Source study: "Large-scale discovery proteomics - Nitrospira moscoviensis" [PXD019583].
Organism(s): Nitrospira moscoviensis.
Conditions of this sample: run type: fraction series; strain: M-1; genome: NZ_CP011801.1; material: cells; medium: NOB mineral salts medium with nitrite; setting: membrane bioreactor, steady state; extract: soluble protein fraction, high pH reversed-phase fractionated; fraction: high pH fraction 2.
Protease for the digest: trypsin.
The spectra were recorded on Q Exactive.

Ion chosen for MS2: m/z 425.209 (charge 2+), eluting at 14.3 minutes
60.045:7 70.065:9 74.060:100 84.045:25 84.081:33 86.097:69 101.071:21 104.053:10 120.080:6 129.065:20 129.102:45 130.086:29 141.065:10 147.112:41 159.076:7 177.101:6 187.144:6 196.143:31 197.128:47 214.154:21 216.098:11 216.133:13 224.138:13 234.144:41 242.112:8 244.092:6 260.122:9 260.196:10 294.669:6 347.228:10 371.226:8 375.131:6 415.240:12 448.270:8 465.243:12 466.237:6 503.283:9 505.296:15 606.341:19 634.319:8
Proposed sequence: TNMDQLK, 0.98
Modifications: none | Elemental formula: C34H60N10O13S | Share of listed intensity explained: 55% | Bonds covered: 4 of 6 | Source protein: Uncharacterized protein (NITMOv2_1768, A0A0K2GB67) | Species: Nitrospira moscoviensis | Neutral mass: 848.403 Da
Fragment annotation:
147.112  y(1)
260.196  y(2)
503.283  y(4)
634.319  y(5)
216.098  b(2)
129.102  y(1)-H2O
130.086  y(1)-NH3
371.226  y(3)-NH3
74.060  a(1)
375.131  int(MDQ)
84.045  Q-NH3 immonium
84.081  K-NH3 immonium
86.097  L/I immonium
101.071  Q immonium
104.053  M immonium